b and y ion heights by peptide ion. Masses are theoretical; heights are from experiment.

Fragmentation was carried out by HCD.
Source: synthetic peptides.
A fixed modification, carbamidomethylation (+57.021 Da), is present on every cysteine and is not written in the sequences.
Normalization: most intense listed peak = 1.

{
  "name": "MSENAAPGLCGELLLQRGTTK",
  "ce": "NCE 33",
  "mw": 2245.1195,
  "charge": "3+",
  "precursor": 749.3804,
  "peak_mz": [147.113, 219.080, 248.160, 348.122, 349.208, 406.230, 462.165, 533.202, 562.331, 604.240, 608.356, 688.372, 690.389, 744.914, 773.424, 803.473, 821.951, 857.469, 892.988, 916.557, 950.009, 1029.641, 1058.047, 1158.684, 1215.706, 1375.736, 1488.820, 1545.842, 1642.895, 1713.932],
  "rel_int": [0.02, 0.07, 0.03, 0.02, 0.01, 0.03, 0.02, 0.06, 0.05, 0.01, 0.02, 0.08, 0.06, 0.04, 0.08, 0.12, 1.00, 0.19, 0.04, 0.10, 0.03, 0.07, 0.02, 0.02, 0.12, 0.08, 0.01, 0.03, 0.06, 0.01],
  "label": ["y1", "b2", "y2", "b3", "y3", "y4", "b4", "b5", "y5", "b6", "y11²⁺", "y12²⁺", "y6", "y13²⁺", "y14²⁺", "y7", "y15²⁺", "y16²⁺", "y17²⁺", "y8", "y18²⁺", "y9", "y20²⁺", "y10", "y11", "y12", "y13", "y14", "y15", "y16"]
}

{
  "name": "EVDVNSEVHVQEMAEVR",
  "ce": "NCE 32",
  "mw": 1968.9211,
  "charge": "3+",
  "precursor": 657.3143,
  "peak_mz": [175.119, 229.118, 274.187, 344.145, 403.230, 474.267, 549.772, 599.306, 605.308, 644.289, 663.827, 707.343, 734.350, 764.365, 813.899, 862.409, 871.412, 872.400, 961.477, 1098.536, 1197.604, 1326.647],
  "rel_int": [0.39, 0.15, 0.21, 0.09, 0.04, 0.08, 0.35, 0.15, 0.12, 0.03, 0.09, 0.18, 0.12, 0.48, 0.15, 1.00, 0.32, 0.21, 0.26, 0.27, 0.08, 0.04],
  "label": ["y1", "b2", "y2", "b3", "y3", "y4", "y9²⁺", "y10²⁺", "y5", "b6", "y11²⁺", "y12²⁺", "y6", "y13²⁺", "y14²⁺", "y7", "y15²⁺", "b8", "y8", "y9", "y10", "y11"]
}

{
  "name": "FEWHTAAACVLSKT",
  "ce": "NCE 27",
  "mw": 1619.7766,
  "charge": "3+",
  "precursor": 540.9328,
  "peak_mz": [120.066, 224.642, 248.160, 274.176, 277.118, 300.632, 335.193, 351.156, 354.191, 386.674, 389.710, 422.193, 448.277, 457.711, 537.727, 547.345, 579.800, 587.261, 600.257, 643.803, 672.840, 687.319, 701.304, 707.376, 737.361, 751.366, 772.341, 778.413, 843.378, 849.450, 914.416, 920.487, 1021.535, 1074.446, 1173.515, 1286.599, 1373.631],
  "rel_int": [0.23, 0.05, 0.24, 0.09, 0.28, 0.02, 0.49, 0.07, 0.32, 0.10, 0.07, 0.17, 1.00, 0.14, 0.23, 0.69, 0.10, 0.09, 0.07, 0.02, 0.41, 0.03, 0.07, 0.39, 0.21, 0.01, 0.15, 0.18, 0.37, 0.12, 0.45, 0.04, 0.10, 0.23, 0.09, 0.02, 0.02],
  "label": ["y1", "y4²⁺", "y2", "y5²⁺", "b2", "b4²⁺", "y3", "b5²⁺", "y6²⁺", "b6²⁺", "y7²⁺", "b7²⁺", "y4", "b8²⁺", "b9²⁺", "y5", "y11²⁺", "b10²⁺", "b4", "b11²⁺", "y12²⁺", "b12²⁺", "b5", "y6", "y13²⁺", "b13²⁺", "b6", "y7", "b7", "y8", "b8", "y9", "y10", "b9", "b10", "b11", "b12"]
}

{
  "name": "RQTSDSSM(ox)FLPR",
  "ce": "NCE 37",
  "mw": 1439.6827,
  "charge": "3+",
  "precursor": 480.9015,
  "peak_mz": [175.119, 237.127, 272.172, 285.167, 340.183, 385.256, 386.215, 473.247, 532.324, 588.274, 675.306, 679.360, 762.338, 766.392, 853.424, 909.373],
  "rel_int": [0.65, 0.05, 0.78, 0.11, 0.02, 0.37, 0.12, 0.14, 1.00, 0.76, 0.20, 0.11, 0.19, 0.02, 0.02, 0.07],
  "label": ["y1", "b4²⁺", "y2", "b2", "y5²⁺", "y3", "b3", "b4", "y4", "b5", "b6", "y5", "b7", "y6", "y7", "b8"]
}

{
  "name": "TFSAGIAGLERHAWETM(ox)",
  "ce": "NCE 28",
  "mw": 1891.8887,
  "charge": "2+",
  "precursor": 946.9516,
  "peak_mz": [166.053, 249.123, 267.101, 336.155, 464.214, 577.298, 582.223, 648.335, 656.344, 749.383, 813.905, 822.894, 946.420, 1103.584, 1240.643, 1245.568, 1316.605, 1486.711],
  "rel_int": [0.35, 0.73, 1.00, 0.39, 0.34, 0.19, 0.26, 0.14, 0.31, 0.16, 0.31, 0.14, 0.16, 0.14, 0.18, 0.47, 0.48, 0.14],
  "label": ["y1", "b2", "y2", "b3", "b5", "b6", "y4", "b7", "b13²⁺", "b14²⁺", "b15²⁺", "y15²⁺", "y7", "b11", "b12", "y10", "y11", "y13"]
}

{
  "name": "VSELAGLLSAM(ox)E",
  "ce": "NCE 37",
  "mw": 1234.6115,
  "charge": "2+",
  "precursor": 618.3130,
  "peak_mz": [148.060, 187.108, 295.096, 316.150, 366.133, 453.165, 557.293, 566.249],
  "rel_int": [0.33, 0.13, 1.00, 0.14, 0.26, 0.19, 0.11, 0.13],
  "label": ["y1", "b2", "y2", "b3", "y3", "y4", "b6", "y5"]
}

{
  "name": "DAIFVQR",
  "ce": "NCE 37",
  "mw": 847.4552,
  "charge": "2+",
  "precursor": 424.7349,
  "peak_mz": [175.119, 187.071, 275.161, 300.155, 303.178, 402.246, 549.314, 662.398, 733.436],
  "rel_int": [0.39, 0.23, 0.01, 0.05, 0.17, 0.43, 1.00, 0.19, 0.01],
  "label": ["y1", "b2", "y4²⁺", "b3", "y2", "y3", "y4", "y5", "y6"]
}

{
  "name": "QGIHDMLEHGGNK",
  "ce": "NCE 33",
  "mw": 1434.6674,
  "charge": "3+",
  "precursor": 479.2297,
  "peak_mz": [131.081, 147.113, 186.087, 256.632, 261.156, 276.132, 299.171, 318.177, 321.154, 341.652, 375.199, 377.696, 398.195, 436.230, 443.216, 500.729, 512.258, 551.257, 569.259, 588.267, 625.801, 641.300, 645.288, 654.312, 682.298, 754.384, 795.382, 885.425, 924.424, 1000.452],
  "rel_int": [0.01, 0.39, 0.25, 0.60, 0.09, 0.03, 0.10, 0.13, 0.06, 0.02, 1.00, 0.09, 0.01, 0.03, 0.13, 0.19, 0.61, 0.20, 0.36, 0.07, 0.04, 0.28, 0.09, 0.08, 0.05, 0.17, 0.03, 0.07, 0.02, 0.08],
  "label": ["y2²⁺", "y1", "b2", "y5²⁺", "y2", "b5²⁺", "b3", "y3", "y6²⁺", "b6²⁺", "y4", "y7²⁺", "b7²⁺", "b4", "y8²⁺", "y9²⁺", "y5", "b5", "y10²⁺", "b11²⁺", "y11²⁺", "y6", "b12²⁺", "y12²⁺", "b6", "y7", "b7", "y8", "b8", "y9"]
}

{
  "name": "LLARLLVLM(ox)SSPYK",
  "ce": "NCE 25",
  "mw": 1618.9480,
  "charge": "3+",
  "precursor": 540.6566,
  "peak_mz": [147.113, 227.175, 227.660, 284.202, 298.213, 310.176, 340.745, 364.668, 390.279, 407.229, 421.210, 446.821, 454.314, 470.744, 494.261, 520.338, 527.286, 563.854, 567.398, 581.293, 661.879, 680.482, 697.397, 728.328, 753.939, 779.550, 841.412, 892.634, 940.481, 1053.565, 1213.734],
  "rel_int": [0.03, 0.12, 0.01, 0.02, 0.01, 0.01, 0.10, 0.04, 0.11, 0.08, 0.28, 0.05, 0.03, 0.04, 0.06, 0.05, 0.01, 0.01, 0.07, 0.24, 0.02, 0.25, 1.00, 0.37, 0.34, 0.49, 0.27, 0.10, 0.08, 0.01, 0.01],
  "label": ["y1", "b2", "b4²⁺", "b5²⁺", "b3", "y2", "b6²⁺", "y6²⁺", "b7²⁺", "y3", "y7²⁺", "b8²⁺", "b4", "y8²⁺", "y4", "b9²⁺", "y9²⁺", "b10²⁺", "b5", "y5", "y11²⁺", "b6", "y12²⁺", "y6", "y13²⁺", "b7", "y7", "b8", "y8", "y9", "b11"]
}

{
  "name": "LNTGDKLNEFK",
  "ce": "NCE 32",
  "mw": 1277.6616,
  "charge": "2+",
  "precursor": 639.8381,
  "peak_mz": [147.113, 228.134, 294.181, 329.182, 386.203, 389.727, 423.224, 447.240, 475.751, 493.251, 501.230, 526.275, 537.267, 566.785, 583.296, 629.325, 650.351, 742.409, 778.446, 856.452, 893.473, 950.494, 985.495, 1051.542, 1132.563, 1165.585],
  "rel_int": [0.65, 0.85, 1.00, 0.13, 0.02, 0.03, 0.09, 0.03, 0.13, 0.03, 0.07, 0.93, 0.34, 0.03, 0.94, 0.12, 0.35, 0.08, 0.30, 0.06, 0.17, 0.64, 0.25, 0.76, 0.09, 0.16],
  "label": ["y1", "b2", "y2", "b3", "b4", "y6²⁺", "y3", "y7²⁺", "y8²⁺", "b9²⁺", "b5", "y9²⁺", "y4", "b10²⁺", "y10²⁺", "b6", "y5", "b7", "y6", "b8", "y7", "y8", "b9", "y9", "b10", "y10"]
}

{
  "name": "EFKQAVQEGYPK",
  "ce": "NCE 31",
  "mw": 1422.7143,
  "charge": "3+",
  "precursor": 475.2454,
  "peak_mz": [147.113, 244.166, 277.118, 407.229, 464.250, 574.309, 593.293, 604.309, 721.352, 820.420],
  "rel_int": [0.10, 1.00, 0.01, 0.07, 0.34, 0.08, 0.42, 0.17, 0.55, 0.02],
  "label": ["y1", "y2", "b2", "y3", "y4", "y10²⁺", "y5", "b5", "y6", "y7"]
}

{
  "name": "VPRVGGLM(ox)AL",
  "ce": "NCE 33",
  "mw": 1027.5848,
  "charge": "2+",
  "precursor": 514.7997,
  "peak_mz": [132.102, 197.128, 203.139, 255.163, 283.674, 340.216, 350.174, 353.230, 413.734, 449.252, 452.298, 463.258, 465.266, 509.319, 566.341, 676.370, 679.425, 826.460, 832.471, 897.497, 929.524],
  "rel_int": [0.29, 0.02, 0.40, 0.01, 0.01, 0.13, 0.05, 0.08, 0.33, 0.03, 0.02, 0.01, 0.05, 0.04, 0.16, 0.01, 1.00, 0.41, 0.03, 0.15, 0.10],
  "label": ["y1", "b2", "y2", "b5²⁺", "b6²⁺", "b7²⁺", "y3", "b3", "b8²⁺", "b9²⁺", "b4", "y4", "y9²⁺", "b5", "b6", "y7", "b7", "b8", "y8", "b9", "y9"]
}

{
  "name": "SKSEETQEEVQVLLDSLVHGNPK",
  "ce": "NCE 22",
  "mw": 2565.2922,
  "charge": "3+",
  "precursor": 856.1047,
  "peak_mz": [147.113, 216.134, 244.166, 358.208, 415.230, 426.240, 432.209, 540.296, 552.289, 561.251, 596.838, 638.289, 651.357, 687.823, 710.401, 744.365, 764.441, 800.907, 851.473, 858.420, 888.978, 901.936, 966.500, 1003.531, 1068.053, 1076.542, 1079.584, 1162.074, 1176.090, 1192.668, 1291.737],
  "rel_int": [0.22, 0.75, 0.53, 0.29, 0.51, 0.22, 0.22, 0.16, 0.40, 0.19, 0.20, 0.42, 0.37, 0.77, 0.20, 0.42, 0.24, 0.31, 0.44, 0.16, 0.22, 0.18, 0.73, 0.45, 0.28, 0.43, 0.55, 0.82, 1.00, 0.35, 0.22],
  "label": ["y1", "b2", "y2", "y3", "y4", "y8²⁺", "b4", "y10²⁺", "y5", "b5", "y11²⁺", "b11²⁺", "y6", "b12²⁺", "y13²⁺", "b13²⁺", "y7", "b14²⁺", "y8", "b15²⁺", "y16²⁺", "b16²⁺", "y9", "y18²⁺", "y19²⁺", "b19²⁺", "y10", "b21²⁺", "y21²⁺", "y11", "y12"]
}